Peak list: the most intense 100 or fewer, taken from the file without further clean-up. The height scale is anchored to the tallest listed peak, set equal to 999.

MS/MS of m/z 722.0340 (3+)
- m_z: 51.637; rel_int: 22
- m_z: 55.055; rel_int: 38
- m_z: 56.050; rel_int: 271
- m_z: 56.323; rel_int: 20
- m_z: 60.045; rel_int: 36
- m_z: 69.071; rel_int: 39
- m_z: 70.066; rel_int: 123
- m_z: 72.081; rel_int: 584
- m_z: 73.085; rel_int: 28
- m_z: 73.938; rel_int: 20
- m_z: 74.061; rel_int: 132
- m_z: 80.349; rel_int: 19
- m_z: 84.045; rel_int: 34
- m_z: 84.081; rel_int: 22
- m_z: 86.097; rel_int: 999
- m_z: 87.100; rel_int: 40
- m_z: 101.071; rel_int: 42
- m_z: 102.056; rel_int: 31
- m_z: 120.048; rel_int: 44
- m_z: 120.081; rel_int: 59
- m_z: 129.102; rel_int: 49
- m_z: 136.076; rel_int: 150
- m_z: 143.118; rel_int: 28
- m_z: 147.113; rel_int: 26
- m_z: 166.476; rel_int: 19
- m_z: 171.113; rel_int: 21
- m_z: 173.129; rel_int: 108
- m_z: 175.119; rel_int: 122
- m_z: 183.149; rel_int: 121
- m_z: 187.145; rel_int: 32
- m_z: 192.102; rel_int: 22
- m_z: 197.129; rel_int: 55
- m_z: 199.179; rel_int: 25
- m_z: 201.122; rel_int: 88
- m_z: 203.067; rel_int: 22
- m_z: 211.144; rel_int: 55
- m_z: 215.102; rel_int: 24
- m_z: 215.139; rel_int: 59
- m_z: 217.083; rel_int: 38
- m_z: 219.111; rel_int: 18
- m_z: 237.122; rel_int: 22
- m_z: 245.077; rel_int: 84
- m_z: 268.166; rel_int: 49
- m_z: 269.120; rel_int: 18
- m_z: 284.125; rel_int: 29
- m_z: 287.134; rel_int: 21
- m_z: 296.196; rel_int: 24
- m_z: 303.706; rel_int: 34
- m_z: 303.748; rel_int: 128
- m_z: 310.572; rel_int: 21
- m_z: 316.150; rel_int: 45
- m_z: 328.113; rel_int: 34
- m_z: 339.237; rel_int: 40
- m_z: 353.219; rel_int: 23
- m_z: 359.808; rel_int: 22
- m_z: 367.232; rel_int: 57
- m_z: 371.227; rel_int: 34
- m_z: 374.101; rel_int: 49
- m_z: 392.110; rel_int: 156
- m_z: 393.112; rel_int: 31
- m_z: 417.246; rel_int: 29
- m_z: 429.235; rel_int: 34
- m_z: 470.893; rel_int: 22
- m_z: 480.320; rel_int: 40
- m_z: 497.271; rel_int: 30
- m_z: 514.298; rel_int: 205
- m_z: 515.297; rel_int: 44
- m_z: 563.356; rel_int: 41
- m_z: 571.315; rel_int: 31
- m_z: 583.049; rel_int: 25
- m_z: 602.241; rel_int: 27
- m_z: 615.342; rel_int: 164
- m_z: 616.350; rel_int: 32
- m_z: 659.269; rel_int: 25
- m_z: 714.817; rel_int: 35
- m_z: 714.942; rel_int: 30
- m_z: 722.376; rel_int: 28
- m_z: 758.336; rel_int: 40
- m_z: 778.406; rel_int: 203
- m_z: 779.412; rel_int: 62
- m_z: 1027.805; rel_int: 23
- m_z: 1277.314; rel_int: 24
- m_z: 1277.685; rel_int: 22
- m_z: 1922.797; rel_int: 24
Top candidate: DEM[Oxidation]PIGVLTVDSIYTPIER
Posterior probability: 99%
Alternative assignments: none
Mods: oxidation on M3 | Molecular formula: C95H154N22O33S | Monoisotopic mass: 2163.0769 Da | Mass error: +1.5 ppm | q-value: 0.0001 | Protein: DNA-directed RNA polymerase subunit alpha (rpoA, A0A3F3H3N8) | Protein positions: 157-175 | Organism: Fructobacillus tropaeoli | Observed mass: 2163.080 Da | Order not shown by the fragments: D1-E2, P4-I5, L8-I13, I17-E18
Identified fragments:
60.045 imm(S)
70.066 imm(P)
72.081 imm(V)
73.085 imm(V) isotope
74.061 imm(T)
84.045 imm(E-H2O)
86.097 imm(L/I)
87.100 imm(L/I) isotope
102.056 imm(E)
136.076 imm(Y)
143.118 int IG-CO
171.113 int IG
173.129 int TV-CO
175.119 y1
183.149 int PI-CO
187.145 int LT-CO
197.129 int LT-H2O
201.122 int TV
203.067 int DS
211.144 int PI
215.102 int VD
215.139 int LT
217.083 a2
245.077 b2
268.166 int PIG
287.134 y2-NH3
316.150 int TVD
328.113 b3-CH4SO
367.232 int PIGV
371.227 int GVLT
374.101 b3-H2O
392.110 b3
393.112 b3 isotope
417.246 y3
429.235 int LTVD
480.320 int PIGVL
497.271 y4-NH3
514.298 y4
515.297 y4 isotope
602.241 b5
615.342 y5
616.350 y5 isotope
659.269 b6
758.336 b7
778.406 y6
779.412 y6 isotope

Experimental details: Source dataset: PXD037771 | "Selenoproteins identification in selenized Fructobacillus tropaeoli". Material from Fructobacillus tropaeoli was analysed. Digested with trypsin. Fragmentation was carried out by HCD, with Q Exactive HF as the instrument.